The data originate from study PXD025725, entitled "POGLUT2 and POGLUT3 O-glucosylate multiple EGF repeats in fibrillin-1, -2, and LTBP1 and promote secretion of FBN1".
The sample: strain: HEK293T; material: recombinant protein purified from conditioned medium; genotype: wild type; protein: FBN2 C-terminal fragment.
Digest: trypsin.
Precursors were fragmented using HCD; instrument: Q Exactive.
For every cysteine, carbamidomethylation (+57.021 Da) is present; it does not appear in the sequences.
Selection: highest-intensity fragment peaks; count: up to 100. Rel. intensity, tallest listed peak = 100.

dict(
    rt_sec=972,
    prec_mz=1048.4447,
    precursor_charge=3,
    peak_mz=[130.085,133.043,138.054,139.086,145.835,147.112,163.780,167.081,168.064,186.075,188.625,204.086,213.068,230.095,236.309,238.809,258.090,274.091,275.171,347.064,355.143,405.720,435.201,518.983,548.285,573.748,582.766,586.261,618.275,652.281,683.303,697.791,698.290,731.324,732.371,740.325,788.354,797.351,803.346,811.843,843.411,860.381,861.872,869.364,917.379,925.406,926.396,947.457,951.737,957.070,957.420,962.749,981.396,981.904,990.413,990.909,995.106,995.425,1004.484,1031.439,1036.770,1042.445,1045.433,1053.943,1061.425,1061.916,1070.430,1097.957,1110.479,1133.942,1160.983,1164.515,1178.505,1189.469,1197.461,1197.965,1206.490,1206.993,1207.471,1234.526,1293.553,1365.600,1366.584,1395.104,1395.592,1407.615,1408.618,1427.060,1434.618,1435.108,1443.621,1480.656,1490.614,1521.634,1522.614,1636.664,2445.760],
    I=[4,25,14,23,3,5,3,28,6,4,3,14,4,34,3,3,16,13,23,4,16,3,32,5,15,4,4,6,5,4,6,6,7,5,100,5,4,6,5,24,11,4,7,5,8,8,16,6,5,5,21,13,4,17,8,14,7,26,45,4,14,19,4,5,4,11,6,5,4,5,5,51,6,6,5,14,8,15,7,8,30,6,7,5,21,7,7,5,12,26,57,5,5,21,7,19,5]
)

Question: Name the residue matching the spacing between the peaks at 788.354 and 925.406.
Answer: For a gap of 137.052, the match is histidine (H), with residue mass 137.059.

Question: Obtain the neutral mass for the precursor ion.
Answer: The neutral mass is 3142.312 Da, from (m/z − 1.00728) × 3.

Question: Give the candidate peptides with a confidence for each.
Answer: CPPGFTQHHTACIDNNECGSQPSLCGAK
Assignment confidence: high

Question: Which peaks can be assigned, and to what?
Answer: 130.085 [y1-NH3] | 133.043 [a1] | 147.112 [y1] | 230.095 [a2] | 258.090 [b2] | 275.171 [y3] | 355.143 [b3] | 435.201 [y4] | 548.285 [y5] | 573.748 [b10-NH3^2] | 582.766 [y11^2] | 697.791 [b12^2] | 698.290 [b12^2 13C] | 732.371 [y7] | 788.354 [b7] | 803.346 [b14-NH3^2] | 811.843 [b14^2] | 843.411 [y8-NH3] | 917.379 [b16-NH3^2] | 925.406 [b8] | 947.457 [y9] | 962.749 [y26^3] | 981.396 [b17-H2O^2] | 981.904 [b17-NH3^2] | 990.413 [b17^2] | 990.909 [y18^2] | 995.106 [y27^3] | 1004.484 [y10] | 1042.445 [p-H2O^3] | 1045.433 [b9-NH3] | 1061.425 [b18-H2O^2] | 1061.916 [b18-NH3^2] | 1070.430 [b18^2] | 1133.942 [b20-NH3^2] | 1164.515 [y11] | 1178.505 [y21^2] | 1197.461 [b21-H2O^2] | 1197.965 [b21-NH3^2] | 1206.490 [b21^2] | 1206.993 [b21^2 13C] | 1234.526 [b11] | 1293.553 [y12] | 1366.584 [y24^2] | 1395.104 [y25^2] | 1407.615 [y13] | 1408.618 [y13 13C] | 1434.618 [y26-H2O^2] | 1435.108 [b25^2] | 1443.621 [y26^2] | 1490.614 [b13-NH3] | 1521.634 [y14] | 1636.664 [y15]